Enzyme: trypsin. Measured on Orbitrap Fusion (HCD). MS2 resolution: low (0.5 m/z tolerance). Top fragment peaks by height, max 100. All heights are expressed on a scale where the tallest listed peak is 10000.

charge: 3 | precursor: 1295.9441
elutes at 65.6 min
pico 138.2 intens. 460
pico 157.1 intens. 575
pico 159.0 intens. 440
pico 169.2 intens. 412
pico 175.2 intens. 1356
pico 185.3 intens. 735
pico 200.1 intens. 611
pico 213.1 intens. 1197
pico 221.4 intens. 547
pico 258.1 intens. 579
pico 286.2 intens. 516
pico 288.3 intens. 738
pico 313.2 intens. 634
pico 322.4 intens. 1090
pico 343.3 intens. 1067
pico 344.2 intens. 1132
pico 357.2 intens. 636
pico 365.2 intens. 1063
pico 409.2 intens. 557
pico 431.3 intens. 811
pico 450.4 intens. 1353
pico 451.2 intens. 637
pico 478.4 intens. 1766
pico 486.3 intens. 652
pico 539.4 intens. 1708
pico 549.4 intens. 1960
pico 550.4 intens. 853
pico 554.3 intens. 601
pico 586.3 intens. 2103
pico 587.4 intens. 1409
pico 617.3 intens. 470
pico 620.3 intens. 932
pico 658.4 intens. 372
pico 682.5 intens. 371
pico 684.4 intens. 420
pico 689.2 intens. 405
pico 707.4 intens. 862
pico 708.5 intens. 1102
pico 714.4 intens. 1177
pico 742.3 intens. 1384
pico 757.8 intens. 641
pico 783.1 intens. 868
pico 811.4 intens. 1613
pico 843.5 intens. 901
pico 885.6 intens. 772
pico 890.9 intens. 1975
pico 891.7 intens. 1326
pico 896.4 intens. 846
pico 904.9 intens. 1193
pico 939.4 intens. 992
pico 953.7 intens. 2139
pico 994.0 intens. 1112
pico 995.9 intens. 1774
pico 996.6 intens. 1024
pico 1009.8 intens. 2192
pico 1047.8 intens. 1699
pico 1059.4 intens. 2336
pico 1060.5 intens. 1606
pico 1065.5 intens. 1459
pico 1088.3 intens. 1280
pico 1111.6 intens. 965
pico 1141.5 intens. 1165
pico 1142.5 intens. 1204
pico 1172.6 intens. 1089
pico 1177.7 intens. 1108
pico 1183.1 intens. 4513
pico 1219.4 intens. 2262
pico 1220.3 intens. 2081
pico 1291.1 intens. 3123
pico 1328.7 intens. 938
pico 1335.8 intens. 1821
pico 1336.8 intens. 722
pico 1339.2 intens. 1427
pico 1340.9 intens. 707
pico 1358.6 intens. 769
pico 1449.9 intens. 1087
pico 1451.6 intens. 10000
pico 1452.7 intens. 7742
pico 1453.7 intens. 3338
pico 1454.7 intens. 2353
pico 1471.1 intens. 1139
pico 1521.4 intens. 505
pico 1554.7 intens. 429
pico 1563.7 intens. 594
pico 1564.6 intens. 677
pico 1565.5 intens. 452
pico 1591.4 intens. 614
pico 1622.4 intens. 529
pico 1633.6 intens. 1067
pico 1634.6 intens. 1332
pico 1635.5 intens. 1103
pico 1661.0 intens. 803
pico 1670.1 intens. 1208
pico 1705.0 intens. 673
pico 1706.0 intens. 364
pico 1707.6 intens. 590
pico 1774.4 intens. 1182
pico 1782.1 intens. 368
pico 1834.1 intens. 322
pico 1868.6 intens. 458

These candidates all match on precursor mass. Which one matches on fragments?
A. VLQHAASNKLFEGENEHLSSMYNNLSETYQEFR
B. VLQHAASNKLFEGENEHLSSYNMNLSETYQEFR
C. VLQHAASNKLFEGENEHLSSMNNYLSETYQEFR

The peptide is VLQHAASNKLFEGENEHLSSMNNYLSETYQEFR (C). Matched b and y ion counts: 22 for A, 22 for B and 25 for C.

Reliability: 0.99
Matched peaks: 175.2 y1, 185.3 a2, 213.1 b2, 313.2 a3, 322.4 y2, 450.4 a4, 478.4 b4, 549.4 b5, 550.4 b5 iso1, 620.3 b6, 707.4 b7, 742.3 y5, 843.5 y6, 1009.8 b18^2, 1059.4 y8, 1060.5 y8 iso1, 1172.6 y9, 1219.4 b22^2, 1335.8 y10, 1336.8 y10 iso1, 1339.2 y22^2, 1449.9 y11, 1563.7 y12, 1705.0 y29^2